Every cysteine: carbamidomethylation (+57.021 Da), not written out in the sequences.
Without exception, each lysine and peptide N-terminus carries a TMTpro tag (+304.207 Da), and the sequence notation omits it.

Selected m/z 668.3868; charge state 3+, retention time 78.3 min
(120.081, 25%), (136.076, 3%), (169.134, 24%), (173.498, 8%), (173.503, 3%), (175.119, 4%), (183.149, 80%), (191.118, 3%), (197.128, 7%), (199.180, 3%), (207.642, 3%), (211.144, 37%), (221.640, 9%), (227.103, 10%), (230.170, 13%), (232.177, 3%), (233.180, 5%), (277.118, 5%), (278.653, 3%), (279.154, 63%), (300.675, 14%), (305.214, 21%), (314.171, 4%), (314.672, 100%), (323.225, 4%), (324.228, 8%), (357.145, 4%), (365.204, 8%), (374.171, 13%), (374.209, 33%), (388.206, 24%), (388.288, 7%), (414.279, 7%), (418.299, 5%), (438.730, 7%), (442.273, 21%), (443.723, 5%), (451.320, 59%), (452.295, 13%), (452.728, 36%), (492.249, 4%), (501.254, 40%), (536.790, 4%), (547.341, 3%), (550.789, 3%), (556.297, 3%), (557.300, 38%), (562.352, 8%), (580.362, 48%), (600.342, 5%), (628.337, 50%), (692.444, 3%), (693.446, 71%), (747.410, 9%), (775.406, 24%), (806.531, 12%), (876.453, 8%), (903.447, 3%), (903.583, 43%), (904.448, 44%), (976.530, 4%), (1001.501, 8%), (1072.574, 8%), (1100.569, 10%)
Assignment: HDAFEPVPILEK
Est. probability: 99%
Alternatives: none close
Theoretical neutral mass: 2002.1385 Da
Error: +0.1 ppm
Bond coverage: 11 of 11
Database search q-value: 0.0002
Annotated peaks: 120.081: imm. F; 169.134: PV-CO internal; 183.149: PI-CO internal; 197.128: PV internal; 211.144: PI internal; 221.640: b1++; 227.103: EP internal; 277.118: FE internal; 279.154: b2++; 305.214: cleaved tag; 314.672: b3++; 324.228: PIL internal; 374.171: FEP internal; 388.206: b4++; 414.279: a1; 442.273: b1; 443.723: b5-H2O++; 451.320: y1; 452.295: y5++; 452.728: b5++; 492.249: b6-H2O++; 501.254: b6++; 550.789: b7++; 557.300: b2; 562.352: y2-H2O; 580.362: y2; 600.342: a3; 628.337: b3; 693.446: y3; 747.410: a4; 775.406: b4; 806.531: y4; 876.453: a5; 903.583: y5; 904.448: b5; 1001.501: b6; 1072.574: a7; 1100.569: b7

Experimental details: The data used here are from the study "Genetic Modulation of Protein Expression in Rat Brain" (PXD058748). The sample analysed here came from Rattus norvegicus. Experimental condition: material: whole brain. The peptides come from proteins digested with trypsin. Tandem mass spectra were obtained on Orbitrap Fusion by means of HCD fragmentation.